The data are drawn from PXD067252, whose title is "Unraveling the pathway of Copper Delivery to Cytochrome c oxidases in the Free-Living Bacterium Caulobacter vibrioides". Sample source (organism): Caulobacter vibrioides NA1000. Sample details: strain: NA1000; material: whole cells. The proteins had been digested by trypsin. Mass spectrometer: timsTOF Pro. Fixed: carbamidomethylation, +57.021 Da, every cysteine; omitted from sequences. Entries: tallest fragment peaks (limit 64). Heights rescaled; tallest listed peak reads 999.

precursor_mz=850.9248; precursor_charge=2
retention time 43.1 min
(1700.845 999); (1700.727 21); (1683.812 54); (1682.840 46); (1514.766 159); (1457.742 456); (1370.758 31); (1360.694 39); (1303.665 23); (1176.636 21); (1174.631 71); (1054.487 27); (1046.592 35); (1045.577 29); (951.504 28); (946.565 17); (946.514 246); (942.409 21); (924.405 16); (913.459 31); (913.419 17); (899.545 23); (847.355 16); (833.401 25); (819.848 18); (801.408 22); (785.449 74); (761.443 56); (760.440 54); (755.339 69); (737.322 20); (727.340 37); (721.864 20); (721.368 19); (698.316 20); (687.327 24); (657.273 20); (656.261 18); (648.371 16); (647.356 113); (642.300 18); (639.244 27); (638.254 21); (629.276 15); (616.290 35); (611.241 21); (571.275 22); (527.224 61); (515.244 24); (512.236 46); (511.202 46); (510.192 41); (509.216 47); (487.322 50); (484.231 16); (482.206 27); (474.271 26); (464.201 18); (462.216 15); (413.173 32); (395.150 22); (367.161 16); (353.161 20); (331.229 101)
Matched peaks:
331.229 y3
487.322 y5
647.356 y6
760.440 y7
946.514 y8
1045.577 y9
1174.631 y10
1303.665 y11
1360.694 y12
1457.742 y13
1514.766 y14
527.224 b5
656.261 b6
755.339 b7
1054.487 b9
509.216 b5-H2O
638.254 b6-H2O
737.322 b7-H2O
727.340 a7
1700.845 precursor
512.236 internal PGEEV
698.316 internal PGEEVW
Top hit: WGPGEEVWLCGVAIK - near certain
Molecular formula: C79H117N19O21S
Calculated monoisotopic mass: 1699.8392 Da
Intensity explained: 71%
From protein: Bifunctional enzyme IspD/IspF (ispDF, B8GW85)
Protein positions: 236-250
Species: Caulobacter vibrioides
Order taken from the database: G11-V12, A13-K15